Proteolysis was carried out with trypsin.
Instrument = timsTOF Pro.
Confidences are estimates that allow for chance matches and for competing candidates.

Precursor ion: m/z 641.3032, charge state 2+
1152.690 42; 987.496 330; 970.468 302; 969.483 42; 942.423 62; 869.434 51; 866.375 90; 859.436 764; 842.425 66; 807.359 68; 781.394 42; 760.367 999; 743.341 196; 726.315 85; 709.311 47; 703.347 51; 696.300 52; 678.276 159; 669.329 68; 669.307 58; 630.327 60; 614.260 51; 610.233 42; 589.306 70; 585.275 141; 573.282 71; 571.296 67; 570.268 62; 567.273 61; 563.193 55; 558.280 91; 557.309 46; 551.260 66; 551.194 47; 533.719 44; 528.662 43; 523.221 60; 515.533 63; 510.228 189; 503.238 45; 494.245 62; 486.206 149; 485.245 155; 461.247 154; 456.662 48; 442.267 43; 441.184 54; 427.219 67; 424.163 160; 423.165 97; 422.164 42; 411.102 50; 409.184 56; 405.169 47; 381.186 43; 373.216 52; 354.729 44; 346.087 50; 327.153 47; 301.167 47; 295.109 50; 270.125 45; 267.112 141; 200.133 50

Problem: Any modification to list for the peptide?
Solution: No modification to report.

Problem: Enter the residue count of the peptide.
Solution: Length: 10 residues.

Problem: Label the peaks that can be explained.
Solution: 461.247 y(3); 589.306 y(4); 703.347 y(5); 760.367 y(6); 859.436 y(7); 987.496 y(8); 494.245 y(8)++; 295.109 b(2); 423.165 b(3); 571.296 y(4)-H2O; 743.341 y(6)-NH3; 970.468 y(8)-NH3; 567.273 y(9)-NH3++; 267.112 a(2); 486.206 int(GNQW)

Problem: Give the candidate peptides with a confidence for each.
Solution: MYQVGNQWQK
Confidence: confident

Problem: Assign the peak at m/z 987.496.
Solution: What appears at m/z 987.496 is y(8), namely the last 8 residues (QVGNQWQK), charge 1+.